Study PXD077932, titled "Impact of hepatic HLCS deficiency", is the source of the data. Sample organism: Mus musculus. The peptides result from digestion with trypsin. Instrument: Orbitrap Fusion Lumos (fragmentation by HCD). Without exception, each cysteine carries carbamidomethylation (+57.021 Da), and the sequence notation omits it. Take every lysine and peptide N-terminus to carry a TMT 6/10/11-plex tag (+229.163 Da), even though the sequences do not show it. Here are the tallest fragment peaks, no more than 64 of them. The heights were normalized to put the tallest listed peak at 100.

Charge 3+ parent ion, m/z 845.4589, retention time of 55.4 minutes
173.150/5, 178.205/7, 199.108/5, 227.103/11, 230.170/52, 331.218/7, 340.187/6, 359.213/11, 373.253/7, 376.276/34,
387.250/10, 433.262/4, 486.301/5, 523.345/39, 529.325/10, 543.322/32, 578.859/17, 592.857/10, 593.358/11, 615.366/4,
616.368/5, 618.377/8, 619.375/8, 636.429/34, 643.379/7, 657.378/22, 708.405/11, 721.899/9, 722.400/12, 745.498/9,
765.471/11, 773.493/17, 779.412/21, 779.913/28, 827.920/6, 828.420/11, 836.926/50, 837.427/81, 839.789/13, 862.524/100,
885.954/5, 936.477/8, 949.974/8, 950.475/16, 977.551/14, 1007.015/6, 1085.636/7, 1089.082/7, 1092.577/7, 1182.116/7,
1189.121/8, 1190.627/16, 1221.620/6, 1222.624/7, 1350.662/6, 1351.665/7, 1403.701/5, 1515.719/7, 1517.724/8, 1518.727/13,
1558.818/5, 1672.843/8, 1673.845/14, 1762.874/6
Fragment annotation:
mz,ion
376.276,y1 +K
523.345,y2 +F
636.429,y3 +L
765.471,y4 +E
862.524,y5 +P
977.551,y6 +D
1092.577,y7 +D
1221.620,y8 +E
1350.662,y9 +E
359.213,b1 +E
773.493,b3 +GK
387.250,b3²⁺
486.301,b5²⁺ +PT
1085.636,b6 +N
543.322,b6²⁺
592.857,b7²⁺ +V
657.378,b8²⁺ +E
721.899,b9²⁺ +E
779.412,b10²⁺ +D
1672.843,b11 +D
836.926,b11²⁺
949.974,b13²⁺ +PE
827.920,b11-H2O²⁺
828.420,b11-NH3²⁺
331.218,a1
745.498,a3
839.789,precursor-NH3³⁺
199.108,int PT
227.103,int PE
340.187,int PEL
230.170,intact tag
593.358,b7²⁺ isotope
722.400,b9²⁺ isotope
779.913,b10²⁺ isotope
837.427,b11²⁺ isotope
950.475,b13²⁺ isotope
1222.624,y8 isotope
1351.665,y9 isotope
1673.845,b11 isotope
Possible identities:
#1 EGKPTNVEEDDPELFK: 0.99
Chemical formula: C104[13C]12H183N22[15N]3O37
Precursor mass error: +1.1 ppm
Backbone bonds with an ion: 13 of 15
Source protein: DnaJ homolog subfamily C member 8 (Dnajc8, Q6NZB0)
Position in protein: 144-159
Measured neutral mass: 2533.355 Da
Residues the ladder does not order: G2-K3, P4-T5